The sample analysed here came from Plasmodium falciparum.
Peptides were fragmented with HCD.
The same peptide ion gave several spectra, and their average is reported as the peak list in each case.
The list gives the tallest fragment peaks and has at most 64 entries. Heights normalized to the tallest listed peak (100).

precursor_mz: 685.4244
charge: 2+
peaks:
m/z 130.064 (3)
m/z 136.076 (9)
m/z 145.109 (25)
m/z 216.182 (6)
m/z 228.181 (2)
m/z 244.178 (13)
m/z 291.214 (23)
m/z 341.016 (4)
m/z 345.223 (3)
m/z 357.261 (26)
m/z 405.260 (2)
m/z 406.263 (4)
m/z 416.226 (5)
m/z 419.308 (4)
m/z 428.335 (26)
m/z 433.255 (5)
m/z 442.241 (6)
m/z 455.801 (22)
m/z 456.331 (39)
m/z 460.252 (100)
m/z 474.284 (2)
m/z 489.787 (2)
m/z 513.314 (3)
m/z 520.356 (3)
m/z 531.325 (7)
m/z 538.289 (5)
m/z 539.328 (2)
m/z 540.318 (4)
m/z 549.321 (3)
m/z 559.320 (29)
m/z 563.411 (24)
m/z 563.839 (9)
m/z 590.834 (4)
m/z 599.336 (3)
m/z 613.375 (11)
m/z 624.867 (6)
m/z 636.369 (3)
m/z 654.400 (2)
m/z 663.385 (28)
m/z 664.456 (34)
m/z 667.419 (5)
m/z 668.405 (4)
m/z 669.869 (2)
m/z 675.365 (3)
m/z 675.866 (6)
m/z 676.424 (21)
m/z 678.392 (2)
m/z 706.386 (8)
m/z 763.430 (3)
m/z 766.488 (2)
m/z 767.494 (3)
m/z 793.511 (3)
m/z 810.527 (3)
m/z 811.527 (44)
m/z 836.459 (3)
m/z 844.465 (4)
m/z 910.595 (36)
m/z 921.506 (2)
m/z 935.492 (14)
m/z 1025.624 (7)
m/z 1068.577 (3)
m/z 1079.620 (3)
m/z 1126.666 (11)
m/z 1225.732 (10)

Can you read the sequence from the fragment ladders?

The precursor, m/z 685.4244 with charge state 2+, has neutral mass 1368.834 Da.

y ladder, starting at 19.018 for water plus a proton, read from the C-terminus:
y1 291.214: +272.196 = K(+144.10)
y2 563.411: +272.197 = K(+144.10)
y3 664.456: +101.045 = T
y4 811.527: +147.071 = F
y5 910.595: +99.068 = V
y6 1025.624: +115.029 = D
y7 1126.666: +101.042 = T
Last y -> MH+ (whole peptide): 243.18 = V with the terminal +144.10

The b-ion series, read from the N-terminus, with a start of 1.007 (one proton):
b1 244.178: +243.171 = V with the terminal +144.10
b2 345.223: +101.045 = T
b3 460.252: +115.029 = D
b4 559.320: +99.068 = V
b5 706.386: +147.066 = F
b7 1079.620: +373.234 = possibly K(+144.10) + T (order not shown)
Interval from the last b ion to the full peptide (MH+ less H2O): 272.21 = K(+144.10)

The match is (itraq4)-VTDVFTK(itraq4)K(itraq4) (calculated mass 1368.834 Da).

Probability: 0.99
Fragment assignments: {"whole tag": 145.109, "a1": 216.182, "b1": 244.178, "y1": 291.214, "b2": 345.223, "y4++": 406.263, "b3-H2O": 442.241, "y5++": 455.801, "b3": 460.252, "y6++": 513.314, "a4": 531.325, "b7++": 540.318, "b4": 559.320, "y2": 563.411, "y7++": 563.839, "y3": 664.456, "precursor-H2O++": 676.424, "a5": 678.392, "b5": 706.386, "y4-H2O": 793.511, "y4": 811.527, "y5": 910.595, "y6": 1025.624, "b7": 1079.620, "y7": 1126.666}